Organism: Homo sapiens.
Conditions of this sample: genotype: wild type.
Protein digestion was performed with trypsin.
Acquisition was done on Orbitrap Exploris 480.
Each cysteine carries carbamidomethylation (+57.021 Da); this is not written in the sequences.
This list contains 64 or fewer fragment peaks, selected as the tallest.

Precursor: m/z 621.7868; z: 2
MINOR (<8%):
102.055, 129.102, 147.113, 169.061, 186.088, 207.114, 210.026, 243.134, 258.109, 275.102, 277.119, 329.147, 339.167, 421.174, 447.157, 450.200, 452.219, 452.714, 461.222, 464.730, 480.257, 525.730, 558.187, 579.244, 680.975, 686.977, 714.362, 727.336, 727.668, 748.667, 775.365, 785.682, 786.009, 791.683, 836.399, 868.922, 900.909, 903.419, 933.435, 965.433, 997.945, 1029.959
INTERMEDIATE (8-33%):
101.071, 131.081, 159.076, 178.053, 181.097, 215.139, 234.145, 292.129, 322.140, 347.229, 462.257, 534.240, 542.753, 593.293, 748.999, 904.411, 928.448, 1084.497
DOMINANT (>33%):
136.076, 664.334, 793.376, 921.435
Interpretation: SAYQEAMDISK (prob. 0.99)
PTMs: none
Formula: C52H83N13O20S
Explained intensity: 73%
Backbone bonds with an ion: 9 of 10
Species: Homo sapiens
Measured neutral mass: 1241.559 Da
Stretches of unproven order: S1-A2
Marked peaks:
101.071  Q immonium
102.055  E immonium
129.102  y(1)-H2O+
131.081  a(2)+
136.076  Y immonium
147.113  y(1)+
159.076  b(2)+
234.145  y(2)+
258.109  internal-QE
292.129  internal-YQ
322.140  b(3)+
329.147  internal-QEA
347.229  y(3)+
421.174  internal-YQE
447.157  internal-EAMD
450.200  b(4)+
452.219  y(8)-H2O++
461.222  y(8)++
462.257  y(4)+
534.240  y(9)-NH3++
542.753  y(9)++
579.244  b(5)+
593.293  y(5)+
664.334  y(6)+
775.365  y(7)-H2O+
793.376  y(7)+
903.419  y(8)-H2O+
904.411  y(8)-NH3+
921.435  y(8)+
1084.497  y(9)+